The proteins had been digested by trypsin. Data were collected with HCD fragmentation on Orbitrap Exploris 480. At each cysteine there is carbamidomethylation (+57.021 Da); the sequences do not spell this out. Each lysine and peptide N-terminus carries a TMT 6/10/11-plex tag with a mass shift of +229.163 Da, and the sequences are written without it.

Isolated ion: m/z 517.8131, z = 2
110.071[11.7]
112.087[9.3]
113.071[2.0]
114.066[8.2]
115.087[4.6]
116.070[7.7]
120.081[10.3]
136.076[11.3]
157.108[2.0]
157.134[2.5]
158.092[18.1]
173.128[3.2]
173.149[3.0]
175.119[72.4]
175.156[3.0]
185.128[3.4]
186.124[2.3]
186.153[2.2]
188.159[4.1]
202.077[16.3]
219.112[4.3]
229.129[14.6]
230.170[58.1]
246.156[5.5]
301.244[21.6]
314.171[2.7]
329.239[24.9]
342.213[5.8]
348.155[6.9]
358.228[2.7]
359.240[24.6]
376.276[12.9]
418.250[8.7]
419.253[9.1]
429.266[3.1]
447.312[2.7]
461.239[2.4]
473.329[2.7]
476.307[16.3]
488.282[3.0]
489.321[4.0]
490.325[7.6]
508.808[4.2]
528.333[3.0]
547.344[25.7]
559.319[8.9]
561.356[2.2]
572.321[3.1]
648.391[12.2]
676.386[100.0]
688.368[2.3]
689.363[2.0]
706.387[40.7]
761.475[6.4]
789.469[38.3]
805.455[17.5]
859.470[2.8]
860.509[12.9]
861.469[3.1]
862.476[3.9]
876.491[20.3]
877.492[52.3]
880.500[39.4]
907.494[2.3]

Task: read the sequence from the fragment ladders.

Precursor at m/z 517.8131 and 2+, hence neutral mass 1033.612 Da.

y ladder, read from the C-terminal end, beginning with water plus a proton (19.018):
y1 175.119: +156.101 = R
y2 246.156: +71.037 = A
y3 359.240: +113.084 = L/I
y4 488.282: +129.042 = E
y5 559.319: +71.037 = A
y6 706.387: +147.068 = F
From the last y ion to the whole peptide (MH+): 328.23 = V with the terminal +229.16

Beginning at a proton (1.007), read the b ions from the N-terminus:
b1 329.239: +328.232 = V with the terminal +229.16
b2 476.307: +147.068 = F
b3 547.344: +71.037 = A
b4 676.386: +129.042 = E
b5 789.469: +113.083 = L/I
b6 860.509: +71.040 = A
From the final b ion to the whole peptide (MH+ minus water): 156.10 = R

The matched peptide is VFAELAR, calculated mass 1033.612 Da. The ladders do not distinguish L from I.

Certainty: very high, 99%
Fragment annotation: b4 at 676.386, y1 at 175.119, intact tag at 230.170, y6 at 706.387, b5 at 789.469, b3 at 547.344, b1 at 329.239, y3 at 359.240, a1 at 301.244, y1-NH3 at 158.092, b2 at 476.307, y2-NH3 at 229.129, b6 at 860.509, a4 at 648.391, immonium F at 120.081, immonium R-NH3 at 112.087, y5 at 559.319, int(FAE) at 348.155, a5 at 761.475, y3-NH3 at 342.213, y2 at 246.156, int(FA) at 219.112, precursor-H2O²⁺ at 508.808, int(LA) at 185.128, y4 at 488.282, int(AEL) at 314.171, int(LA-CO) at 157.134, int(FAEL) at 461.239, y6-NH3 at 689.363, y1-H2O at 157.108